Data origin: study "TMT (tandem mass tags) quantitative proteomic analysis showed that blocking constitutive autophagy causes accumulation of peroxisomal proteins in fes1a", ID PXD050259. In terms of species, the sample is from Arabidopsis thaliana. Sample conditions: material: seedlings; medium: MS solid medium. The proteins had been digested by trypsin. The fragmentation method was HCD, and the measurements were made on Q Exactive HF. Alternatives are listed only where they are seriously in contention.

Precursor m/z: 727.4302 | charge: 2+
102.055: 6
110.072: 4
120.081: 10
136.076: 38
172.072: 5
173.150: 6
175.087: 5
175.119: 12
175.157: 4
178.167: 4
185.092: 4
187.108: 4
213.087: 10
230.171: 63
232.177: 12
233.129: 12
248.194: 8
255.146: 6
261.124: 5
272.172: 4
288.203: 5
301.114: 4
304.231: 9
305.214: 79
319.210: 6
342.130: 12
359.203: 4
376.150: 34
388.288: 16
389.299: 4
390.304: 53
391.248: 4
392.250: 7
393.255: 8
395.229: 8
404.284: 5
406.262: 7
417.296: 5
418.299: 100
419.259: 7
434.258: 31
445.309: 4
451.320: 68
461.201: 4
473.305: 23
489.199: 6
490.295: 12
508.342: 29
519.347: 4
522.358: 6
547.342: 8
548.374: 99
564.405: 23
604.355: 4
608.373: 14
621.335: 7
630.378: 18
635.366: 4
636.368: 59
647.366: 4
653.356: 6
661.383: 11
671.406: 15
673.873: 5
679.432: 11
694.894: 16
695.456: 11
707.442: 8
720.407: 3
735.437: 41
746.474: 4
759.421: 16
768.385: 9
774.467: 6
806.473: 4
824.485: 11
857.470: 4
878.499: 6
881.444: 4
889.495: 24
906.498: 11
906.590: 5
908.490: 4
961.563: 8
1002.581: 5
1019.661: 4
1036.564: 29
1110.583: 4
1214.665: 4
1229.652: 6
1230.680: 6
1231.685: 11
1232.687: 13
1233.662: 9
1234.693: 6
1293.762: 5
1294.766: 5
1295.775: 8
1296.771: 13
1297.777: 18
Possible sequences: {"(tmtpro)-LPDEFPK(tmtpro)": 0.90}
Precursor mass error: -1.0 ppm | Matched intensity: 37% | Cleavages seen: 5 of 6 | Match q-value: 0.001 | Measured neutral mass: 1452.846 Da | Order not shown by the fragments: P2-D3
Peak annotations:
immonium E: 102.055
immonium F: 120.081
intact tag: 305.214
internal-PDE: 342.130
a1+: 390.304
b1+: 418.299
y1+: 451.320
internal-PDEF: 489.199
y2+: 548.374
b3+: 630.378
b4+: 759.421
y4-H2O+: 806.473
y4+: 824.485
a5+: 878.499
b5+: 906.498
y6+: 1036.564